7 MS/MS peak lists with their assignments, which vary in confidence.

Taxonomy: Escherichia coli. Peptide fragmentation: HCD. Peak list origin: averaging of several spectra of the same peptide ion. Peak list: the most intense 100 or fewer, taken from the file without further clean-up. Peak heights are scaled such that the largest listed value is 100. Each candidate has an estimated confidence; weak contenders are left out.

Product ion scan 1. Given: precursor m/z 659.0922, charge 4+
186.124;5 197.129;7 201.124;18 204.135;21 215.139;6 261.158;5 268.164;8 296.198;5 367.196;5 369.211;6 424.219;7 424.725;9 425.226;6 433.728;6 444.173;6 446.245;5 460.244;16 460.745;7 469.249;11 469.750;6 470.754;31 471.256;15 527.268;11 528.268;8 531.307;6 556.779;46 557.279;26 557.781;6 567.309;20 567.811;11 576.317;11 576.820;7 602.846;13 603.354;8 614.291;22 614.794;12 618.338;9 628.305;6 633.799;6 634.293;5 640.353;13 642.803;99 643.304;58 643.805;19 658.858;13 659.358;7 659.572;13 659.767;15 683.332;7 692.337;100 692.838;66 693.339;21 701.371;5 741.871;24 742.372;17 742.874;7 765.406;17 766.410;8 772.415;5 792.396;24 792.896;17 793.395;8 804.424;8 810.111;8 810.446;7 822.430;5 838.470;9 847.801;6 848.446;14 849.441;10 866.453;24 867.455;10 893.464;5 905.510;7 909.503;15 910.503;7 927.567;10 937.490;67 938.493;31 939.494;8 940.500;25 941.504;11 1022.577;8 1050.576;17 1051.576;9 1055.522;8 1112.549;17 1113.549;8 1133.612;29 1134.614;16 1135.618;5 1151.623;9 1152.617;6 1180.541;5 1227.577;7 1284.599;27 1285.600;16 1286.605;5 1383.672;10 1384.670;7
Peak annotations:
y2 +GK: 204.135
y3 +Y: 367.196
y4 +G: 424.219
y6 +GF: 628.305
y9 +GRV: 940.500
y9²⁺: 470.754
y10 +N[+0.9840]: 1055.522
y11 +G: 1112.549
y11²⁺: 556.779
y12 +D: 1227.577
y12²⁺: 614.291
y13 +G: 1284.599
y13²⁺: 642.803
y14 +V: 1383.672
y14²⁺: 692.337
y15²⁺ +V: 741.871
y16²⁺ +T: 792.396
b5: 531.307
b6 +S: 618.338
b7 +F: 765.406
b8 +T: 866.453
b8²⁺: 433.728
b9 +A: 937.490
b9²⁺: 469.249
b10 +L: 1050.576
b11 +T: 1151.623
b11²⁺: 576.317
y2-H2O: 186.124
y13-H2O²⁺: 633.799
y14-H2O²⁺: 683.332
b8-H2O: 848.446
b8-H2O²⁺: 424.725
b9-H2O²⁺: 460.244
b11-H2O: 1133.612
b11-H2O²⁺: 567.309
a9: 909.503
a10: 1022.577
int(LT-H2O): 197.129
int(TV): 201.124
int(LT): 215.139
int(IF): 261.158
b8-H2O²⁺+i: 425.226
b9-H2O²⁺+i: 460.745
b9²⁺+i: 469.750
y9²⁺+i: 471.256
y11²⁺+i: 557.279
y11²⁺+2i: 557.781
b11-H2O²⁺+i: 567.811
b11²⁺+i: 576.820
y12²⁺+i: 614.794
y13-H2O²⁺+i: 634.293
y13²⁺+i: 643.304
y13²⁺+2i: 643.805
y14²⁺+i: 692.838
y14²⁺+2i: 693.339
y15²⁺+i: 742.372
y15²⁺+2i: 742.874
b7+i: 766.410
y16²⁺+i: 792.896
y16²⁺+2i: 793.395
b8-H2O+i: 849.441
b8+i: 867.455
a9+i: 910.503
b9+i: 938.493
b9+2i: 939.494
y9+i: 941.504
b10+i: 1051.576
y11+i: 1113.549
b11-H2O+i: 1134.614
b11-H2O+2i: 1135.618
b11+i: 1152.617
y13+i: 1285.600
y13+2i: 1286.605
y14+i: 1384.670
Best candidate: GGRIFSFTALTVVGDGN[+0.9840]GRVGFGYGK, 0.99
Intensity explained: 86%

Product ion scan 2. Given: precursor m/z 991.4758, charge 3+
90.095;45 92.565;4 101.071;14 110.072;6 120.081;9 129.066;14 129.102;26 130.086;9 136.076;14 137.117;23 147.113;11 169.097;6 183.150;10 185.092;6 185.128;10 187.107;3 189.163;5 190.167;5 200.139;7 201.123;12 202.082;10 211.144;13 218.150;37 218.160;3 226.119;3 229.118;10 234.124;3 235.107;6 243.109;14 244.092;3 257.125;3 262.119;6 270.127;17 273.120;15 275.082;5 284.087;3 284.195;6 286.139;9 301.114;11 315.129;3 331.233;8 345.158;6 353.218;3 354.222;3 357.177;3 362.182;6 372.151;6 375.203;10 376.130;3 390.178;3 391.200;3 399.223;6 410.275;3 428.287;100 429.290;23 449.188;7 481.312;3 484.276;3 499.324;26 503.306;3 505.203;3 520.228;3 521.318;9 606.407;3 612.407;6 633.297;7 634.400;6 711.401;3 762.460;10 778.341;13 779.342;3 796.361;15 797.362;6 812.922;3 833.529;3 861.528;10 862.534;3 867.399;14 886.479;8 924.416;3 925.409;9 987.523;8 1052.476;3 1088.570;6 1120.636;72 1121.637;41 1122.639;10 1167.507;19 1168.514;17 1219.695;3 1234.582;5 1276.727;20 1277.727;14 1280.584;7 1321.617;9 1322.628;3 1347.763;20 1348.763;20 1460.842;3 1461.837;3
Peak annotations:
b2 +GA: 129.066
b3 +N: 243.109
b4 +F: 390.178
b5 +D: 505.203
b6 +K: 633.297
b7 +Y: 796.361
b8 +A: 867.399
b9 +G: 924.416
b10 +Q: 1052.476
b11 +D: 1167.507
b12 +I: 1280.584
b7-H2O: 778.341
a2: 101.071
a4: 362.182
Imm-F: 120.081
Imm-Y: 136.076
b7-H2O+i: 779.342
b7+i: 797.362
b11+i: 1168.514
Best candidate: GANFDKYAGQDIVSNASCTTN[+0.9840]CLAPLAKV, 0.80; alternatively GANFDKYAGQDIVSN[+0.9840]ASCTTNCLAPLAKV, 0.05
Localization is not certain.

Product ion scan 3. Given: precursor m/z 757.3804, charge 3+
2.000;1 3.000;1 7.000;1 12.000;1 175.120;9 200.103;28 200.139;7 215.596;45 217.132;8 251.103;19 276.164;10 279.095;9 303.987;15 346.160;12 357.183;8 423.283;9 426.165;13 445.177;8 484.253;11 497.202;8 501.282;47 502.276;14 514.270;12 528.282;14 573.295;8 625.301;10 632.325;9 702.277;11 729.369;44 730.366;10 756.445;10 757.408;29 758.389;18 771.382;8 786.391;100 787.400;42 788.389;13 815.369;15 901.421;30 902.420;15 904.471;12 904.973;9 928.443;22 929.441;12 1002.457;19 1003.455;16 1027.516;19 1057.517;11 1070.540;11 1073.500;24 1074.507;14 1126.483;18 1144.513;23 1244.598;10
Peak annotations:
y1 +R: 175.120
y2 +T: 276.164
y4 +PQ: 501.282
y5 +M: 632.325
y6 +P: 729.369
y7 +G: 786.391
y8 +D: 901.421
y9 +T: 1002.457
y10 +A: 1073.500
y11 +A: 1144.513
b3 +GAA: 200.103
b8: 702.277
b9 +I: 815.369
b10 +L: 928.443
b11 +V: 1027.516
y4-NH3: 484.253
y11-H2O: 1126.483
y6+i: 730.366
y7+i: 787.400
y8+i: 902.420
b10+i: 929.441
y9+i: 1003.455
y10+i: 1074.507
Best candidate: GAAQMDGAILVVAATDGPMPQTR, 0.99
Intensity explained: 61%

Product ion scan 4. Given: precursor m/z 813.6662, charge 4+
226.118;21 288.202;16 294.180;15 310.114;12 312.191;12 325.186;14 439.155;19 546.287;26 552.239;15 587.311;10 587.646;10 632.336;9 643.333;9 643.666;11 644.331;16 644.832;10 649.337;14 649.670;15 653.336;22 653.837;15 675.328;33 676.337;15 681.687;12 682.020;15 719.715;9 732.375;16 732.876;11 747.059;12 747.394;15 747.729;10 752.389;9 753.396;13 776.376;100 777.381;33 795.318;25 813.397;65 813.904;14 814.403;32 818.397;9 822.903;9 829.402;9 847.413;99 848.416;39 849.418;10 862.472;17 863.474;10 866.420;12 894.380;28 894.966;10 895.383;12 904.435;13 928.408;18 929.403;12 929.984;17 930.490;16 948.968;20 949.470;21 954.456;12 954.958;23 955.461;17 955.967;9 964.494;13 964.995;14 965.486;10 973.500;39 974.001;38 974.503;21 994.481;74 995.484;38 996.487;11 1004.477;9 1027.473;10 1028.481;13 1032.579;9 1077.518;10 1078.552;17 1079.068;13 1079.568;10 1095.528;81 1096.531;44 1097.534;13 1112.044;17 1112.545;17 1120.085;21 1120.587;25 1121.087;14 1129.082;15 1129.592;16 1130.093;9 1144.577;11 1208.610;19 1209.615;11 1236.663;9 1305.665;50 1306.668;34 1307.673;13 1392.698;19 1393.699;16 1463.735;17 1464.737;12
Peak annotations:
y2 +IR: 288.202
y4 +EE: 546.287
y5 +E: 675.328
y6 +T: 776.376
y7 +A: 847.413
y8 +F: 994.481
y9 +T: 1095.528
y10 +L: 1208.610
y11 +P: 1305.665
y11²⁺: 653.336
y12 +S: 1392.698
b3 +GDH: 310.114
b4 +E: 439.155
b5 +L: 552.239
b7 +NE: 795.318
b13: 1463.735
b13²⁺: 732.375
b20²⁺: 1079.068
b21³⁺ +T: 753.396
y7-H2O: 829.402
y9-H2O: 1077.518
y11-H2O²⁺: 644.331
b9-H2O: 1004.477
int(PLT-H2O): 294.180
int(PLT): 312.191
y11-H2O²⁺+i: 644.832
y11²⁺+i: 653.837
y5+i: 676.337
b13²⁺+i: 732.876
y6+i: 777.381
y7+i: 848.416
y7+2i: 849.418
y8+i: 995.484
y8+2i: 996.487
b20²⁺+i: 1079.568
y9+i: 1096.531
y9+2i: 1097.534
y10+i: 1209.615
y11+i: 1306.668
y11+2i: 1307.673
y12+i: 1393.699
b13+i: 1464.737
Best candidate: GDHELNEVKAEKLPQ[+0.9840]VASPLTFATEEEIR, 0.55; alternatively GDHELN[+0.9840]EVKAEKLPQVASPLTFATEEEIR, 0.45
Localization is not certain.

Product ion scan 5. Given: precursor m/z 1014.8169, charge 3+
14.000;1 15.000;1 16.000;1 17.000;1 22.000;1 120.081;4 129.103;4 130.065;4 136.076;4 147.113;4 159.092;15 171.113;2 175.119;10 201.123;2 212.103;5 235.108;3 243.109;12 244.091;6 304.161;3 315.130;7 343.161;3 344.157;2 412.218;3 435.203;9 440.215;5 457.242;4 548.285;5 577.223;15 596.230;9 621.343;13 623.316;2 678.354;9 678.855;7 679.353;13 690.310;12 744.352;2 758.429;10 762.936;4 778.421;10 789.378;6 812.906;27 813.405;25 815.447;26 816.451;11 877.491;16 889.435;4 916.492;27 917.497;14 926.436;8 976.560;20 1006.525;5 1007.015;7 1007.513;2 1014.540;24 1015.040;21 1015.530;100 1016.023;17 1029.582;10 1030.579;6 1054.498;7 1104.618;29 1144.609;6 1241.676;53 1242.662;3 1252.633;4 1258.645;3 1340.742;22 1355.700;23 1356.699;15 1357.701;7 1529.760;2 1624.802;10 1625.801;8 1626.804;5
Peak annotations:
y1 +R: 175.119
y2 +E: 304.161
y3 +M: 435.203
y4 +L: 548.285
y6 +PL: 758.429
y7 +G: 815.447
y8 +T: 916.492
y9 +L: 1029.582
y10 +D: 1144.609
y11 +N: 1258.645
y12 +P: 1355.700
y12²⁺: 678.354
y15 +PGD: 1624.802
y15²⁺: 812.906
b3 +GGQ: 243.109
b5 +LT: 457.242
b9: 889.435
b5-NH3: 440.215
int(PN): 212.103
int(NDL): 343.161
int(PGDPND): 596.230
Imm-W: 159.092
y12²⁺+i: 678.855
y15²⁺+i: 813.405
y7+i: 816.451
y8+i: 917.497
y9+i: 1030.579
y12+i: 1356.699
y12+2i: 1357.701
y15+i: 1625.801
y15+2i: 1626.804
Best candidate: GGQLTTTTEVEN[+0.9840]WPGDPNDLTGPLLMER, 0.99
Intensity explained: 42%

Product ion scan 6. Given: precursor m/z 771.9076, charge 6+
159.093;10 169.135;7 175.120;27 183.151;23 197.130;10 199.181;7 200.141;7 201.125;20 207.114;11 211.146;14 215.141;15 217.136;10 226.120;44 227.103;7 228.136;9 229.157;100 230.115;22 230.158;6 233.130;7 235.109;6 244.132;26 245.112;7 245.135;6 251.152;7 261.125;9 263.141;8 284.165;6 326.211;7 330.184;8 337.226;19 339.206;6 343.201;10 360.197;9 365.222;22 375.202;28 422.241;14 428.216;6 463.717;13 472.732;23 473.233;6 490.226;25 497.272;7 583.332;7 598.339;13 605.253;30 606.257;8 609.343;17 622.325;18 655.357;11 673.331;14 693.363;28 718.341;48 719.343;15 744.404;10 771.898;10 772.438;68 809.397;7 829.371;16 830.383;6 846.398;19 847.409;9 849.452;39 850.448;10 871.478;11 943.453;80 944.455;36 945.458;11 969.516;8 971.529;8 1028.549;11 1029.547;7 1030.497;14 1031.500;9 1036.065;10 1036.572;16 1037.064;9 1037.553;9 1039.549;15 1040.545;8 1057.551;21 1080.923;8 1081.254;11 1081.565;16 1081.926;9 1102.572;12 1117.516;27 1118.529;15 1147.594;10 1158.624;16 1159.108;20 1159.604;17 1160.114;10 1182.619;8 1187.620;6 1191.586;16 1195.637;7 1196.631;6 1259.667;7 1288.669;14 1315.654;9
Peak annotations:
y1 +R: 175.120
y3 +AE: 375.202
y4 +D: 490.226
y5 +D: 605.253
y6 +L: 718.341
y7 +Q: 846.398
y8 +P: 943.453
y9 +S: 1030.497
y10 +S: 1117.516
y29³⁺: 1036.572
b2 +FS: 235.109
b5 +IIH: 598.339
b6 +G: 655.357
b10: 1057.551
b21²⁺: 1158.624
b30³⁺: 1080.923
y7-NH3: 829.371
y8-NH3²⁺: 463.717
y22-NH3²⁺: 1147.594
b3-H2O: 330.184
b10-H2O: 1039.549
a2: 207.114
a10: 1029.547
int(GVS-H2O): 226.120
int(GVS): 244.132
int(PQL): 339.206
int(GVS)+i: 245.135
y5+i: 606.257
y6+i: 719.343
y7-NH3+i: 830.383
y7+i: 847.409
y8+i: 944.455
y8+2i: 945.458
y9+i: 1031.500
b10-H2O+i: 1040.545
b30³⁺+i: 1081.254
y10+i: 1118.529
b21²⁺+i: 1159.108
b21²⁺+2i: 1159.604
b21²⁺+3i: 1160.114
Best candidate: FSIIHGPFSALGEYVAERDLIGKIDGILLDLGVSSPQLDDAER, 0.90
Intensity explained: 46%

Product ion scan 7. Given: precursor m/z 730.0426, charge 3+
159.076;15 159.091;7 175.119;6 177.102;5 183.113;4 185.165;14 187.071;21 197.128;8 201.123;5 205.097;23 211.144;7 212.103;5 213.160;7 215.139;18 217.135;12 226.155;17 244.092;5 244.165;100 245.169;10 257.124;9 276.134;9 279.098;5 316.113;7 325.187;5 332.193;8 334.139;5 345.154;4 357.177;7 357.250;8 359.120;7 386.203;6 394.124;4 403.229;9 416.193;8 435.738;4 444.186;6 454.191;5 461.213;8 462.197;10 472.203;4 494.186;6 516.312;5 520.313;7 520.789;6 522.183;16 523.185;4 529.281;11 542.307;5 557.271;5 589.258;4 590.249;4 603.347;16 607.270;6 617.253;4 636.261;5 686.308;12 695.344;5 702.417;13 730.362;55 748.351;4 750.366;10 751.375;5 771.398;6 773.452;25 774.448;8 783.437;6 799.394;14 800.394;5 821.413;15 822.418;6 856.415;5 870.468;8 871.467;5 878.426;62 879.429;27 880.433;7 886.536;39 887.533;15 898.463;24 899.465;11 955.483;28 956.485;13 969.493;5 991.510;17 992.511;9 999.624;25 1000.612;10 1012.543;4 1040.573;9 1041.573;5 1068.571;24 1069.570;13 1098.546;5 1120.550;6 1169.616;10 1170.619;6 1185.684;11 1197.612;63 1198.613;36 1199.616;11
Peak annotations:
y2 +PK: 244.165
y3 +I: 357.250
y4 +Y: 520.313
y6 +DD: 750.366
y8 +GA: 878.426
y9 +I: 991.510
y10 +E: 1120.550
b2 +GE: 187.071
b3 +E: 316.113
b6 +VDR: 686.308
b7 +I: 799.394
b8 +V: 898.463
b9 +G: 955.483
b10 +L: 1068.571
b11 +E: 1197.612
y2-H2O: 226.155
a2: 159.076
a7: 771.398
a8: 870.468
a10: 1040.573
a11: 1169.616
int(IV-CO): 185.165
int(IP): 211.144
int(IV): 213.160
int(GAD): 244.092
int(DY): 279.098
int(IGAD): 357.177
int(GADD): 359.120
int(DDY): 394.124
y2+i: 245.169
y6+i: 751.375
b7+i: 800.394
a8+i: 871.467
y8+i: 879.429
y8+2i: 880.433
b8+i: 899.465
b9+i: 956.485
y9+i: 992.511
a10+i: 1041.573
b10+i: 1069.570
a11+i: 1170.619
b11+i: 1198.613
b11+2i: 1199.616
Best candidate: GEEVDRIVGLEIGADDYIPK, 0.99
Intensity explained: 56%